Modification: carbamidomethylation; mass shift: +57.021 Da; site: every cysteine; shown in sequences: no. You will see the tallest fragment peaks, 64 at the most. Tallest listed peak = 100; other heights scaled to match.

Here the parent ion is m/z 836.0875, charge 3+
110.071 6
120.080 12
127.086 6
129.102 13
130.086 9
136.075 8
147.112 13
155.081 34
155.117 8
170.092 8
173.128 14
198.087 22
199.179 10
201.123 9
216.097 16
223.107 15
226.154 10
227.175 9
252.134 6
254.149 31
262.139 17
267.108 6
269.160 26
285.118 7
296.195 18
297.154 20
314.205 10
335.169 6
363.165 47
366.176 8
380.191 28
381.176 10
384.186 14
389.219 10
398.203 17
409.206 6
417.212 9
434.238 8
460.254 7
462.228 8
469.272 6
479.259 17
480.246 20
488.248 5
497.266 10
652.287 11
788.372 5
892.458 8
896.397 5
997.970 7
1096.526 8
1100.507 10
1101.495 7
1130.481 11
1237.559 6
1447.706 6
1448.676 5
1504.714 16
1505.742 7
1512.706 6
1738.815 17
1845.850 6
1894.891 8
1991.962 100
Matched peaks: {"1991.962": "y19", "155.081": "internal-PG", "254.149": "internal-PGV", "198.087": "b3-H2O", "297.154": "b4-H2O", "480.246": "y4", "1738.815": "y16", "262.139": "y2", "216.097": "b3", "1504.714": "y14", "173.128": "internal-TV-CO", "384.186": "b5-H2O", "147.112": "y1", "129.102": "y1-H2O", "120.080": "imm F", "652.287": "y6", "497.266": "b6-H2O", "1100.507": "y10", "201.123": "internal-TV", "417.212": "internal-PGVY", "130.086": "y1-NH3", "1096.526": "y21²⁺", "1894.891": "y18", "136.075": "imm Y", "462.228": "y4-H2O", "1447.706": "y13", "409.206": "y3", "1237.559": "y11", "110.071": "imm H", "127.086": "internal-PG-CO", "488.248": "internal-PGVYA", "788.372": "y15²⁺"}
Candidate sequences:
#1 GGTVSIPGVYAGPIHGFLMGDAFDK, probability 0.99
PTMs: none | Molecular formula: C115H172N28O33S | Monoisotopic mass: 2505.2362 Da | Error: +1.8 ppm | Backbone bonds with an ion: 15 of 24 | Observed mass: 2505.241 Da

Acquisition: Proteins were proteolysed with trypsin. Spectra were acquired on Q Exactive. Fragment peaks have been charge-reduced to 1+ wherever their charge could be determined.